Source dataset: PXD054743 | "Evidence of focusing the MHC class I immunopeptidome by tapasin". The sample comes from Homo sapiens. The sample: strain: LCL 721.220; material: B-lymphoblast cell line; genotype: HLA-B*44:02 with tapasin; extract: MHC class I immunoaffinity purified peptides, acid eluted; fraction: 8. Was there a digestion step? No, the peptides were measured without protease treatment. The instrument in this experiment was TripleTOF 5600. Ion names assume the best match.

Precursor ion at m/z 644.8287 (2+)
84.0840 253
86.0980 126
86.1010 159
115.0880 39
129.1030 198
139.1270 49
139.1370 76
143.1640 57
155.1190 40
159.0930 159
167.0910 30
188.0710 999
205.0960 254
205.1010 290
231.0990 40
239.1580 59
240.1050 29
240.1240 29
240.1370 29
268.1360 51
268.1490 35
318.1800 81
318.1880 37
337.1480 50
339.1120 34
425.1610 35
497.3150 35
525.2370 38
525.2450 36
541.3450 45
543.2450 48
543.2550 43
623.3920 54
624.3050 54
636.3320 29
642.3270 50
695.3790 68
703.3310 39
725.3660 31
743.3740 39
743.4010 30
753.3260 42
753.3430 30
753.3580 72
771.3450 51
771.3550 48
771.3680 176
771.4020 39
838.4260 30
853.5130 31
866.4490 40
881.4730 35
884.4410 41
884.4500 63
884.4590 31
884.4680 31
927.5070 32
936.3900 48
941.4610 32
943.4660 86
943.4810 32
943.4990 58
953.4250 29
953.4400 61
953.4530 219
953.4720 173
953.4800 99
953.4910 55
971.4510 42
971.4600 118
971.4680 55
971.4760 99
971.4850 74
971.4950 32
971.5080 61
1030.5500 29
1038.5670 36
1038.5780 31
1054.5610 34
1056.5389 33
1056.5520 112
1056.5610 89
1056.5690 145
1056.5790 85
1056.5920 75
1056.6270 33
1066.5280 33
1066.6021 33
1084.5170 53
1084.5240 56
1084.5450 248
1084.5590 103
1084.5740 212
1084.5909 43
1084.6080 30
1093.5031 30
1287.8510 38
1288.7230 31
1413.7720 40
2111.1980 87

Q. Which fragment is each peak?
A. y1 +W = 205.0960; y2 +L = 318.1800; y8 = 1030.5500; b4 = 543.2550; b5 +V = 642.3270; b6 +E = 771.3680; b7 +L = 884.4500; b8 +S = 971.4760; b9 +L = 1084.5590; b4-H2O = 525.2450; b5-H2O = 624.3050; b6-H2O = 753.3580; b7-H2O = 866.4490; b8-H2O = 953.4720; a2 = 231.0990; a8 = 943.4810; a9 = 1056.5610; immonium L/I = 86.0980; immonium W = 159.0930

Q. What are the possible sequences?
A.
- EEQRVELSLW	0.99

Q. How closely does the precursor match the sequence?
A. Against the calculated m/z of 644.8302, the error is -2.4 ppm.

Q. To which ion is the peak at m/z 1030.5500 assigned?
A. The peak at m/z 1030.5500 belongs to y8, i.e. the last 8 residues (QRVELSLW), charge 1+.

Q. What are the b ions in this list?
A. b4, b5, b6, b7, b8 and b9.

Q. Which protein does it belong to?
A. Rho-related GTP-binding protein Rho6 (RND1, Q92730), residues 57 to 66.